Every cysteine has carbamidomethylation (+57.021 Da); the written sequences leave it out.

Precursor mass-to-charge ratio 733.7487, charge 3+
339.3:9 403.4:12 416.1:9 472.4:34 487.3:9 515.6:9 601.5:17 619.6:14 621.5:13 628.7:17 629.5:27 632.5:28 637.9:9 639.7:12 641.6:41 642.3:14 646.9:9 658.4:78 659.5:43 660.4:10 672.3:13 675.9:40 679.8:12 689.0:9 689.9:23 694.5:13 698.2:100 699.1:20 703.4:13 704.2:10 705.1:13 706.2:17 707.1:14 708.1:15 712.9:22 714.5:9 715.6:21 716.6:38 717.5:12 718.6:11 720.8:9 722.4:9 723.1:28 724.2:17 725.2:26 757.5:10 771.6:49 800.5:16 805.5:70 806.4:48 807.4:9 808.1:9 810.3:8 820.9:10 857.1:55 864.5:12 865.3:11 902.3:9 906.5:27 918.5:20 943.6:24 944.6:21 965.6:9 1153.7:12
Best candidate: TLVRDLNMPIQIFGEPTVR
Confidence: confident
Calculated mass: 2198.1882 Da
Share of listed intensity explained: 41%
Cleavages seen: 8 of 18
Stretches of unproven order: T1-D5, L6-N7, M8-I10, P16-R19
Peak assignments:
ion	m/z
y4+	472.4
y5+	601.5
y6+	658.4
y7+	805.5
y7++	403.4
y8+	918.5
y12++	694.5
y14++	808.1
b10+	1153.7
b11++	641.6
b12++	698.2
b13++	771.6
b15++	864.5
b11-H2O++	632.5
b8+ or y16++	943.6
y6+ iso1	659.5

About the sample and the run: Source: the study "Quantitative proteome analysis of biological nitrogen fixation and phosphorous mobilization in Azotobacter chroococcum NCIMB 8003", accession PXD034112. Conditions of this sample: organism: Azotobacter chroococcum; strain: NCIMB 8003; material: cells. Proteolysis: trypsin. Acquisition: CID on Orbitrap Fusion. Expect fragment mass errors of up to 0.5 m/z.